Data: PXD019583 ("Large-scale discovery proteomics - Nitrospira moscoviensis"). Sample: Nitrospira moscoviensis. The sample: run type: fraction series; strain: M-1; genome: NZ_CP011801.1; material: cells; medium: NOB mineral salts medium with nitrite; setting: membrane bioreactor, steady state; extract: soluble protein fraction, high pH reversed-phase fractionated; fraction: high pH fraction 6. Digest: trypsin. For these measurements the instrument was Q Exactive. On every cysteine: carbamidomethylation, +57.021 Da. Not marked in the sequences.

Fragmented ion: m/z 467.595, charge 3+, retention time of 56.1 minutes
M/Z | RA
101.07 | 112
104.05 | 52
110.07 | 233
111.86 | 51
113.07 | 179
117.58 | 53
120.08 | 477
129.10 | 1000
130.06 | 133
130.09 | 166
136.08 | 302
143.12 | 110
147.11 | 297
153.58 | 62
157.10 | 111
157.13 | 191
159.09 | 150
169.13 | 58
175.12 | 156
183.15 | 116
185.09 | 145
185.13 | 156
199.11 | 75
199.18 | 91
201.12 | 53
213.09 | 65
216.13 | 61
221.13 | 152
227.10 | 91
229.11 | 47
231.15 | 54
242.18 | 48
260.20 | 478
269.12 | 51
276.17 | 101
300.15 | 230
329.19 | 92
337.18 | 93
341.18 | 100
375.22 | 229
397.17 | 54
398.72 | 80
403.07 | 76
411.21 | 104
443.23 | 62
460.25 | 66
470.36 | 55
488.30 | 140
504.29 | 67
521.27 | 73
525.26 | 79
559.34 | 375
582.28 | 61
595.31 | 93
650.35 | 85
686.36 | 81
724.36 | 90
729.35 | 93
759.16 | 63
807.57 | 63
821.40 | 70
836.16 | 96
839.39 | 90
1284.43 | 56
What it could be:
#1 FKPSPDGLALDLK, probability 0.99
Measured neutral mass: 1399.763 Da
Identified fragments: imm. F (120.08), y_1-H2O (129.10), y_1-NH3 (130.09), y_1 (147.11), y_2-H2O (242.18), y_2 (260.20), b_2 (276.17), internal ALD (300.15), y_3 (375.22), internal PSPD (397.17), b_4-NH3 (443.23), b_4 (460.25), y_4 (488.30), y_5 (559.34), b_7 (729.35)